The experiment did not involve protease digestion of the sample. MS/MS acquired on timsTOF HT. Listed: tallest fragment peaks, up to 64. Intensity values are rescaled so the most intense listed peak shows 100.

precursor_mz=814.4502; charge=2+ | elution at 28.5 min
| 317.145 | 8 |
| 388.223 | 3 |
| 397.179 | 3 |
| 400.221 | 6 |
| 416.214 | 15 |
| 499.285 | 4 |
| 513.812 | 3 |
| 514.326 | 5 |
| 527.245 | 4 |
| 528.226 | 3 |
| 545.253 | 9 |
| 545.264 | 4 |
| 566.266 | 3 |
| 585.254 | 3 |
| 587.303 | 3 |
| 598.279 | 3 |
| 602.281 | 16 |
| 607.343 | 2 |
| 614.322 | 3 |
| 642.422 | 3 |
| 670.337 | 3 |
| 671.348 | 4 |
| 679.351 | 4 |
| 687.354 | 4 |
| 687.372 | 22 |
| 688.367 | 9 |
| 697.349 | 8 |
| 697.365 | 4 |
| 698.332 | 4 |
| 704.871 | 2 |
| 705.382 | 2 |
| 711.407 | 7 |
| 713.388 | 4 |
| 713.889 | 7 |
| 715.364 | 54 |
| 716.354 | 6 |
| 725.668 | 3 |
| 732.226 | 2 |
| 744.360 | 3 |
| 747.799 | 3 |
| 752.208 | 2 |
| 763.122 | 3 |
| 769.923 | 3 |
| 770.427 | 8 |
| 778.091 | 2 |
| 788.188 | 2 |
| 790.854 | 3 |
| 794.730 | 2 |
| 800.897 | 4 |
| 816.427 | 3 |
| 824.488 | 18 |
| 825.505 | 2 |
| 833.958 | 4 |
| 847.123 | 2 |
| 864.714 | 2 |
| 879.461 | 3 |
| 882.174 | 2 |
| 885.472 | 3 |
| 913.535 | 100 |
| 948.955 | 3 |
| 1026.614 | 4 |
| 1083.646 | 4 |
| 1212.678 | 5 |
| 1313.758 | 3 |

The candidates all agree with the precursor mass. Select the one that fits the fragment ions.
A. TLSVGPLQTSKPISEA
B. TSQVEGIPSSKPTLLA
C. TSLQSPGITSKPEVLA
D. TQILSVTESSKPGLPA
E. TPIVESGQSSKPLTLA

Candidate B: TSQVEGIPSSKPTLLA. Matched b and y ions stand at 2 for A, 14 for B, 5 for C, 2 for D and 4 for E.

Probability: 0.99
Interpreted peaks:
* 317.15 = b3
* 400.22 = int(PSSK)
* 416.21 = b4
* 513.81 = y10²⁺
* 514.33 = y5
* 527.25 = b5-H2O
* 528.23 = b5-NH3
* 545.25 = b5
* 585.25 = b6-NH3
* 602.28 = b6
* 642.42 = y6
* 697.35 = b7-H2O
* 698.33 = b7-NH3
* 704.87 = b14-NH3²⁺
* 711.41 = y14-H2O²⁺
* 713.39 = b14²⁺
* 713.89 = b14²⁺+i
* 715.36 = b7
* 769.92 = b15²⁺
* 913.54 = y9
* 1026.61 = y10
* 1083.65 = y11
* 1212.68 = y12